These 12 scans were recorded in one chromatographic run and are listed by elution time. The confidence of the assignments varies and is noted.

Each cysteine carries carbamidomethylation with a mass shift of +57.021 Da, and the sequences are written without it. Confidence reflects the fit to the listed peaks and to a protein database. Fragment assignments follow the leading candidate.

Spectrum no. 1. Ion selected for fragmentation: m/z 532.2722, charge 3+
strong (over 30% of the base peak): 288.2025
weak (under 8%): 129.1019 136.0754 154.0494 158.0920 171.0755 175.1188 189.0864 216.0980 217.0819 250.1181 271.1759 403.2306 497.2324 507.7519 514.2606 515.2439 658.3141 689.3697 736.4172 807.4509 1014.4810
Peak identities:
m/z 736.4172: y7
m/z 807.4509: y8
m/z 689.3697: y13^2
m/z 217.0819: b2
m/z 129.1019: y1-18
m/z 189.0864: a2
Possible sequences: {"SENTNLQASSSTVKK with an M+1 precursor": 0.55}

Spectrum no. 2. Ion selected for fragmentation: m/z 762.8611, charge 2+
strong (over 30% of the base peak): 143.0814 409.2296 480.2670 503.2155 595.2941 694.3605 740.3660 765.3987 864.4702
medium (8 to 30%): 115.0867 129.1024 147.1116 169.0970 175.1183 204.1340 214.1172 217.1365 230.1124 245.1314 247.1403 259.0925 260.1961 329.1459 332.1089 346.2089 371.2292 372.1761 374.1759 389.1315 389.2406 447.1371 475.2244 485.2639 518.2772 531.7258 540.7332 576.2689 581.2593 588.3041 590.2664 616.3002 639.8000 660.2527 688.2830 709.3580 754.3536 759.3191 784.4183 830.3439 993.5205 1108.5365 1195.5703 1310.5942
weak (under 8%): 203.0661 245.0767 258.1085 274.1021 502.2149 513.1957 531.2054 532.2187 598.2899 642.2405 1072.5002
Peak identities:
m/z 175.1183: y1
m/z 409.2296: y3
m/z 480.2670: y4
m/z 595.2941: y5
m/z 694.3605: y6
m/z 765.3987: y7
m/z 864.4702: y8
m/z 993.5205: y9
m/z 1108.5365: y10
m/z 1195.5703: y11
m/z 598.2899: y11^2
m/z 1310.5942: y12
m/z 143.0814: b2
m/z 214.1172: b3
m/z 329.1459: b4
m/z 531.2054: b6
m/z 660.2527: b7
m/z 759.3191: b8
m/z 830.3439: b9
m/z 513.1957: b6-18
m/z 642.2405: b7-18
m/z 115.0867: a2
m/z 169.0970: AP internal
m/z 203.0661: DS internal
m/z 245.0767: DE internal
m/z 258.1085: AAD internal
m/z 274.1021: ADS internal
m/z 332.1089: SDE internal
m/z 389.1315: ADSD internal
m/z 447.1371: DSDE internal
Possible sequences: {"AAADSDEVAVDAPHR with an M+1 precursor": 0.99}

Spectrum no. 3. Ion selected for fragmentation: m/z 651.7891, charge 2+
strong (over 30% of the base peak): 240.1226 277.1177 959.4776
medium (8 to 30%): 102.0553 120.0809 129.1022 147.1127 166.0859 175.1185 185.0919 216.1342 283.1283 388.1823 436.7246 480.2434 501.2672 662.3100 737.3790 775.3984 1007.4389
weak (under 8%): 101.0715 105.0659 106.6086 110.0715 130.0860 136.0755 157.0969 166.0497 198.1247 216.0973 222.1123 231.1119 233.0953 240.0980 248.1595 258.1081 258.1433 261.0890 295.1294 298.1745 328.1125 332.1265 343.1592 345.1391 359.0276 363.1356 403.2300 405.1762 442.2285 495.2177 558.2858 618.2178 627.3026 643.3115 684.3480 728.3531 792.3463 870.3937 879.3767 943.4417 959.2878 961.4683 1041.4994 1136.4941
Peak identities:
m/z 166.0859: y1
m/z 295.1294: y2
m/z 216.1342: b2
m/z 388.1823: b4
m/z 501.2672: b5
m/z 558.2858: b6
m/z 792.3463: b8
m/z 879.3767: b9
m/z 1007.4389: b10
m/z 1136.4941: b11
m/z 277.1177: y2-18
m/z 405.1762: y3-18
m/z 198.1247: b2-18
m/z 627.3026: b7-18
m/z 728.3531: b8-64
m/z 943.4417: b10-64
m/z 495.2177: b10-18^2
m/z 258.1433: IGS internal
m/z 343.1592: GDIG internal
m/z 345.1391: SQE internal
m/z 363.1356: M(ox)SQ internal
m/z 101.0715: immonium Q
m/z 102.0553: immonium E
m/z 120.0809: immonium F
Possible sequences: {"SKGDIGSM(ox)SQEF with an M+1 precursor": 0.99}

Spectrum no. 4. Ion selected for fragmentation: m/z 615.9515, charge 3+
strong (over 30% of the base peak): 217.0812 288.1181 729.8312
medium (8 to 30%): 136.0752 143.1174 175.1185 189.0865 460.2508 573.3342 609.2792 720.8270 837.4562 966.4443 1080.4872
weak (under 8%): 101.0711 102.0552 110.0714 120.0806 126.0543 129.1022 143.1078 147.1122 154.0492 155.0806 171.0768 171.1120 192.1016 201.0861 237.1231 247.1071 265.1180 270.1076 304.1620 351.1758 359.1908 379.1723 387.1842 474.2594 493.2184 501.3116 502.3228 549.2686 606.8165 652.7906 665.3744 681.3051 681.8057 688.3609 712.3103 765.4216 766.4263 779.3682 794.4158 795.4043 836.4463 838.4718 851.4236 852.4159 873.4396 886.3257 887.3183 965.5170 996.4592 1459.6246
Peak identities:
m/z 175.1185: y1
m/z 304.1620: y2
m/z 460.2508: y4
m/z 573.3342: y5
m/z 688.3609: y6
m/z 851.4236: y7
m/z 966.4443: y8
m/z 1080.4872: y9
m/z 609.2792: y10^2
m/z 652.7906: y11^2
m/z 681.3051: y12^2
m/z 729.8312: y13^2
m/z 779.3682: y14^2
m/z 217.0812: b2
m/z 288.1181: b3
m/z 387.1842: b4
m/z 720.8270: y13-18^2
m/z 270.1076: b3-18
m/z 189.0865: a2
m/z 359.1908: a4
m/z 143.1174: AV-28 internal
m/z 155.0806: PG internal
m/z 171.1120: AV internal
m/z 201.0861: EA internal
m/z 379.1723: PGSH internal
m/z 102.0552: immonium E
m/z 110.0714: immonium H
m/z 136.0752: immonium Y
m/z 681.8057: y12^2 13C
Possible sequences: {"SEAVPGSHNDYDIGVER with an M+1 precursor": 0.99}

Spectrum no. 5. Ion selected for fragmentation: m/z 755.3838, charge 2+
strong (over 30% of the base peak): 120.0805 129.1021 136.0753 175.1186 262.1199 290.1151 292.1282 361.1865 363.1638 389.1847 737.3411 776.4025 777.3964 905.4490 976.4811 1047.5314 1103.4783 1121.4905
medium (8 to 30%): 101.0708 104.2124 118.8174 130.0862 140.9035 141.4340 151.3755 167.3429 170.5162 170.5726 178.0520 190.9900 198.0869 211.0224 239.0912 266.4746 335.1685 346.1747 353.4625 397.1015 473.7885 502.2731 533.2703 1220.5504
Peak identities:
m/z 175.1186: y1
m/z 502.2731: y4
m/z 777.3964: y7
m/z 905.4490: y8
m/z 1047.5314: y10
m/z 292.1282: b3
m/z 363.1638: b4
m/z 533.2703: b6
m/z 101.0708: a2
m/z 335.1685: a4
m/z 120.0805: immonium F
m/z 136.0753: immonium Y
Possible sequences: {"AGYAVAAQGFAAQQR with an M+1 precursor": 0.99}

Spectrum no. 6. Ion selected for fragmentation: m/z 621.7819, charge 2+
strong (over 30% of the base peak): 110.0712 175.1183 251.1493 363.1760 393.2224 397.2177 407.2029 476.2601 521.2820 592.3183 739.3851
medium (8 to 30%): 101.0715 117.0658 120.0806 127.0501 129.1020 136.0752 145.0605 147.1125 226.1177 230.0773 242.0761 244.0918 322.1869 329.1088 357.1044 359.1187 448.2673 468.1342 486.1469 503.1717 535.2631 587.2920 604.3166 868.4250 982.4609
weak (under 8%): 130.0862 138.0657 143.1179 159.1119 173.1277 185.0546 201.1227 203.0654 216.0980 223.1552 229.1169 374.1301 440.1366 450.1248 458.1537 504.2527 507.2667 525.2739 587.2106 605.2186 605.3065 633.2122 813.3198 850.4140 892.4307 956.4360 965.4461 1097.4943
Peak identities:
m/z 175.1183: y1
m/z 322.1869: y2
m/z 393.2224: y3
m/z 521.2820: y4
m/z 592.3183: y5
m/z 739.3851: y6
m/z 868.4250: y7
m/z 982.4609: y8
m/z 1097.4943: y9
m/z 145.0605: b2
m/z 374.1301: b4
m/z 503.1717: b5
m/z 504.2527: y4-17
m/z 850.4140: y7-18
m/z 965.4461: y8-17
m/z 127.0501: b2-18
m/z 242.0761: b3-18
m/z 357.1044: b4-17
m/z 486.1469: b5-17
m/z 633.2122: b6-17
m/z 117.0658: a2
m/z 185.0546: SD-18 internal
m/z 203.0654: SD internal
m/z 216.0980: NE-28 internal
m/z 230.0773: DN internal
m/z 244.0918: NE internal
m/z 359.1187: DNE internal
m/z 101.0715: immonium Q
m/z 120.0806: immonium F
Possible sequences: {"GSDNEFAQAFR with an M+1 precursor": 0.99}

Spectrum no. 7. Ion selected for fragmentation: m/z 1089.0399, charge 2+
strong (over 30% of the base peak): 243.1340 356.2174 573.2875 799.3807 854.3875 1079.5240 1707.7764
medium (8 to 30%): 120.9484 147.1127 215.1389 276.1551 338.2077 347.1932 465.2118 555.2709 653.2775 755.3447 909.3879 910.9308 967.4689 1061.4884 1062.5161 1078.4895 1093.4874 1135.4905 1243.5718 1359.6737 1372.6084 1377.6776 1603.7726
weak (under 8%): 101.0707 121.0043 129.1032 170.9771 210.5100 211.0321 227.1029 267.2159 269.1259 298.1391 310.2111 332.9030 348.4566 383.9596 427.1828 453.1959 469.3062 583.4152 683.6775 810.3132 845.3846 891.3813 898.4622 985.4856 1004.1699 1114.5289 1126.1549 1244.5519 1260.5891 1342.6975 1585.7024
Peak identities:
m/z 147.1127: y1
m/z 276.1551: y2
m/z 347.1932: y3
m/z 573.2875: y5
m/z 799.3807: y7
m/z 898.4622: y8
m/z 985.4856: y9
m/z 1114.5289: y10
m/z 1243.5718: y11
m/z 1372.6084: y12
m/z 755.3447: y13^2
m/z 1707.7764: y15
m/z 854.3875: y15^2
m/z 910.9308: y16^2
m/z 967.4689: y17^2
m/z 243.1340: b2
m/z 356.2174: b3
m/z 469.3062: b4
m/z 1377.6776: b12
m/z 1603.7726: b14
m/z 129.1032: y1-18
m/z 555.2709: y5-18
m/z 845.3846: y15-18^2
m/z 338.2077: b3-18
m/z 1260.5891: b11-18
m/z 1359.6737: b12-18
m/z 215.1389: a2
m/z 1079.5240: parent-18^2
m/z 227.1029: PE internal
m/z 298.1391: PEA internal
m/z 427.1828: EPEA internal
m/z 453.1959: PEPE internal
m/z 465.2118: PTHE internal
m/z 653.2775: PEPEAE internal
Possible sequences: {"EILLPTHEEESVPEPEAEK with an M+1 precursor": 0.99}

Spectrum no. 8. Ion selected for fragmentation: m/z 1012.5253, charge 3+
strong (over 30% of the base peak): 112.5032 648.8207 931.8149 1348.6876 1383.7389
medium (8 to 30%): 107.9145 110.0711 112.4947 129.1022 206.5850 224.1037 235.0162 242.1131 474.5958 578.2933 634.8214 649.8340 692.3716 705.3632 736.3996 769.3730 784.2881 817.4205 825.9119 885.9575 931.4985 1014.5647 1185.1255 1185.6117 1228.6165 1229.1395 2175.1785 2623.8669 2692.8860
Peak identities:
m/z 1014.5647: y10
m/z 1383.7389: y14
m/z 692.3716: y14^2
m/z 1185.1255: y24^2
m/z 242.1131: b3
m/z 578.2933: b7
m/z 769.3730: b17^2
m/z 825.9119: b18^2
m/z 224.1037: b3-18
m/z 110.0711: immonium H
Possible sequences: {"GPSPPAASPTSGPPQAHIPGNTPPSGPLPPPR with an M+2 precursor": 0.60}

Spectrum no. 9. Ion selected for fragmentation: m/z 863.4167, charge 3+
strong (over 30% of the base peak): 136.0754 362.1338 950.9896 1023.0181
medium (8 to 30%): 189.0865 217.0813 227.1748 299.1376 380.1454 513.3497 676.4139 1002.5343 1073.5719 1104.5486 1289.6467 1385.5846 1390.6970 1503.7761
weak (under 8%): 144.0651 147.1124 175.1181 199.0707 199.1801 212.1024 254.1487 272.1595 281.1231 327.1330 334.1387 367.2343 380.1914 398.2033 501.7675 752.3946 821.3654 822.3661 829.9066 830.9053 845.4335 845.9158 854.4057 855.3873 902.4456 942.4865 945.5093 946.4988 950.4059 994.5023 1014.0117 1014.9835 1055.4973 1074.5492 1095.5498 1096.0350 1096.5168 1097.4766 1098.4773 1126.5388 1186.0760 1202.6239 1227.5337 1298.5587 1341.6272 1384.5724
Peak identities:
m/z 147.1124: y1
m/z 513.3497: y4
m/z 676.4139: y5
m/z 945.5093: y8
m/z 1002.5343: y9
m/z 501.7675: y9^2
m/z 1073.5719: y10
m/z 1202.6239: y11
m/z 1289.6467: y12
m/z 1390.6970: y13
m/z 1503.7761: y14
m/z 752.3946: y14^2
m/z 845.4335: y16^2
m/z 950.9896: y18^2
m/z 994.5023: y19^2
m/z 1023.0181: y20^2
m/z 1104.5486: y21^2
m/z 1186.0760: y22^2
m/z 217.0813: b2
m/z 380.1454: b3
m/z 942.4865: y18-17^2
m/z 1014.0117: y20-18^2
m/z 1095.5498: y21-18^2
m/z 1096.0350: y21-17^2
m/z 199.0707: b2-18
m/z 362.1338: b3-18
m/z 189.0865: a2
m/z 212.1024: PN internal
m/z 299.1376: YY-28 internal
m/z 327.1330: YY internal
m/z 398.2033: PNSV internal
m/z 136.0754: immonium Y
Possible sequences: {"DTYYGSPNSVLTSEAGPGDYPIRK with an M+1 precursor": 0.99}

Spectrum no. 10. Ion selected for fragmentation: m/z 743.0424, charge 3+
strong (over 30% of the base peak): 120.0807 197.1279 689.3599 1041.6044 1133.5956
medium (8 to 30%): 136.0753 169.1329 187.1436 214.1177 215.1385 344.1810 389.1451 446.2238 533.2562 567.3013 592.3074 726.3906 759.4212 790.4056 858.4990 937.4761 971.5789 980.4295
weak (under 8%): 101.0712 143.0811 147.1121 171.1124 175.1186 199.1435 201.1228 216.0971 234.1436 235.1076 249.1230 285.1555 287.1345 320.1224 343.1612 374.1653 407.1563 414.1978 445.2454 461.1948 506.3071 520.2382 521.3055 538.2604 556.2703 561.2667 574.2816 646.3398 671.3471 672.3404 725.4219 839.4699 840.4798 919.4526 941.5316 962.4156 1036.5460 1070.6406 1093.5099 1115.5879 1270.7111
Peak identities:
m/z 147.1121: y1
m/z 592.3074: y5
m/z 689.3599: y6
m/z 790.4056: y7
m/z 937.4761: y8
m/z 1036.5460: y9
m/z 1133.5956: y10
m/z 567.3013: y10^2
m/z 320.1224: b3
m/z 407.1563: b4
m/z 520.2382: b5
m/z 980.4295: b10
m/z 1093.5099: b11
m/z 1115.5879: y10-18
m/z 389.1451: b4-18
m/z 962.4156: b10-18
m/z 169.1329: PV-28 internal
m/z 197.1279: PV internal
m/z 201.1228: SL internal
m/z 216.0971: SQ internal
m/z 235.1076: FS internal
m/z 249.1230: FT internal
m/z 287.1345: SQA internal
m/z 374.1653: SSQA internal
m/z 445.2454: PVFT internal
m/z 101.0712: immonium Q
m/z 120.0807: immonium F
m/z 136.0753: immonium Y
Possible sequences: {"GDFSLSSSQALPVFTPPGQYK with an M+1 precursor": 0.99}

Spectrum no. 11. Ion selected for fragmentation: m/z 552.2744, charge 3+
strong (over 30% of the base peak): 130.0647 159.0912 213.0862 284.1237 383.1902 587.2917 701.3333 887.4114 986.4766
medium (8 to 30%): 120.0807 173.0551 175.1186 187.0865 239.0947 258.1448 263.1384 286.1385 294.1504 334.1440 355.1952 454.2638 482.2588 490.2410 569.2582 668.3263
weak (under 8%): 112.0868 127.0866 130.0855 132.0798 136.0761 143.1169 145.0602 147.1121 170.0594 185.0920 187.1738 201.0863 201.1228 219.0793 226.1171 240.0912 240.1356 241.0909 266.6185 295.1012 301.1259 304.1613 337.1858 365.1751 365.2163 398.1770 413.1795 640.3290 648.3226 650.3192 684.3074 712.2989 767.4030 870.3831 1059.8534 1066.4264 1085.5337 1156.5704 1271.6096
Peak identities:
m/z 175.1186: y1
m/z 304.1613: y2
m/z 490.2410: y3
m/z 587.2917: y4
m/z 294.1504: y4^2
m/z 701.3333: y5
m/z 887.4114: y6
m/z 986.4766: y7
m/z 1085.5337: y8
m/z 1156.5704: y9
m/z 1271.6096: y10
m/z 173.0551: b2
m/z 286.1385: b3
m/z 383.1902: b4
m/z 569.2582: b6
m/z 668.3263: b7
m/z 767.4030: b8
m/z 684.3074: y5-17
m/z 870.3831: y6-17
m/z 365.1751: b4-18
m/z 650.3192: b7-18
m/z 145.0602: a2
m/z 258.1448: a3
m/z 355.1952: a4
m/z 640.3290: a7
m/z 185.0920: PD-28 internal
m/z 213.0862: PD internal
m/z 284.1237: PDA internal
m/z 301.1259: WN internal
m/z 413.1795: PWE internal
m/z 482.2588: PDAVV internal
m/z 112.0868: immonium R-17
m/z 159.0912: immonium W
Possible sequences: {"DGLPDAVVWNPWER with an M+1 precursor": 0.99}

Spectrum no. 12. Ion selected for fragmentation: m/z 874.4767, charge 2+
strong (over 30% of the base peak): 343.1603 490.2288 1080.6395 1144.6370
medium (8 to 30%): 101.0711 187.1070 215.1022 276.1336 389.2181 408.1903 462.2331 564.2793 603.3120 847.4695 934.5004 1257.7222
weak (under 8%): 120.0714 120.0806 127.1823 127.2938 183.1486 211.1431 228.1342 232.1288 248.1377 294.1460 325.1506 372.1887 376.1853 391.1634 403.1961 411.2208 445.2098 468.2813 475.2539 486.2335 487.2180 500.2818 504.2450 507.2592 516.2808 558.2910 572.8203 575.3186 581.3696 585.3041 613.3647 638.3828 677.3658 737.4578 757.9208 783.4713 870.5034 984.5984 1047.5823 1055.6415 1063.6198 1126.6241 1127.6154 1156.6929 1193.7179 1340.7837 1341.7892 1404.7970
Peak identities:
m/z 294.1460: y2
m/z 408.1903: y3
m/z 507.2592: y4
m/z 564.2793: y5
m/z 677.3658: y6
m/z 847.4695: y8
m/z 934.5004: y9
m/z 1047.5823: y10
m/z 1144.6370: y11
m/z 572.8203: y11^2
m/z 1257.7222: y12
m/z 1404.7970: y13
m/z 215.1022: b2
m/z 343.1603: b3
m/z 490.2288: b4
m/z 603.3120: b5
m/z 391.1634: y3-17
m/z 500.2818: y5-64
m/z 613.3647: y6-64
m/z 783.4713: y8-64
m/z 870.5034: y9-64
m/z 1080.6395: y11-64
m/z 1126.6241: y11-18
m/z 1127.6154: y11-17
m/z 1193.7179: y12-64
m/z 1340.7837: y13-64
m/z 757.9208: y14-18^2
m/z 325.1506: b3-18
m/z 585.3041: b5-18
m/z 187.1070: a2
m/z 462.2331: a4
m/z 575.3186: a5
m/z 183.1486: LP-28 internal
m/z 211.1431: LP internal
m/z 228.1342: VQ internal
m/z 248.1377: QF-28 internal
m/z 276.1336: QF internal
m/z 389.2181: QFL internal
m/z 468.2813: PISGL internal
m/z 101.0711: immonium Q
m/z 120.0806: immonium F
m/z 1341.7892: y13-64 13C
Possible sequences: {"DVQFLPISGLLGVNM(ox)K with an M+1 precursor": 0.99}

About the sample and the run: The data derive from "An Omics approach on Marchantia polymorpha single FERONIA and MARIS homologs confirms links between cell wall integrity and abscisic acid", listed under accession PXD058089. Sample from Marchantia polymorpha. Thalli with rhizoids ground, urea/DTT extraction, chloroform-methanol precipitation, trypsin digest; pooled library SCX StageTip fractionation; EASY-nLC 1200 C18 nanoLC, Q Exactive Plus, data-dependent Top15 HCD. Experimental condition: run type: fraction series; material: thallus with rhizoids; pooled conditions: Tak-1, Tak-2, Mpfer-1, Mpmri-1; extract: strong cation exchange fractionation; fraction: SCX fraction 6. Peptides were generated by digestion with trypsin. Acquired on Q Exactive Plus with HCD.